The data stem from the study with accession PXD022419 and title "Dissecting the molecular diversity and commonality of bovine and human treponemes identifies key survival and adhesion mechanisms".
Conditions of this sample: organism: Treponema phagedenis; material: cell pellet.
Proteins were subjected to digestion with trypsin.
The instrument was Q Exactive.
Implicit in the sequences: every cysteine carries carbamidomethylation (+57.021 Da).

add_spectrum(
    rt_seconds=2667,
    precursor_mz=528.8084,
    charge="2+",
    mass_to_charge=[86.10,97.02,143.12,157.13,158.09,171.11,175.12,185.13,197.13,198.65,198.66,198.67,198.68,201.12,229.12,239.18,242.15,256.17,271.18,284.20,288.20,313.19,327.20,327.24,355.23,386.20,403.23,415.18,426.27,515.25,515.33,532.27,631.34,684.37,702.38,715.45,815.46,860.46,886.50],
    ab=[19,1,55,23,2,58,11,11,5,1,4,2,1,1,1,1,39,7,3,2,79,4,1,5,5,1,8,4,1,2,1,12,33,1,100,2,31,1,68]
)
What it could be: {"AVAIAVEDIR": 0.99}
Elemental formula: C46H81N13O15
Monoisotopic mass: 1055.5975 Da
Precursor error: +4.5 ppm
Protein match: Chaperonin GroEL (groL, A0A0B7GQ81)
Location: 122-131
Ion assignments:
86.10  imm(L/I)
143.12  a2+
157.13  AI-CO internal
158.09  y1-NH3+
171.11  b2+
175.12  y1+
185.13  AI internal
201.12  VE-CO internal
229.12  VE internal
242.15  b3+
256.17  AIA internal
271.18  y2-NH3+
284.20  VAI internal
288.20  y2+
327.24  a4+
355.23  b4+
386.20  y3-NH3+
403.23  y3+
415.18  AVED internal
426.27  b5+
515.25  y4-NH3+
532.27  y4+
631.34  y5+
684.37  y6-H2O+
702.38  y6+
815.46  y7+
886.50  y8+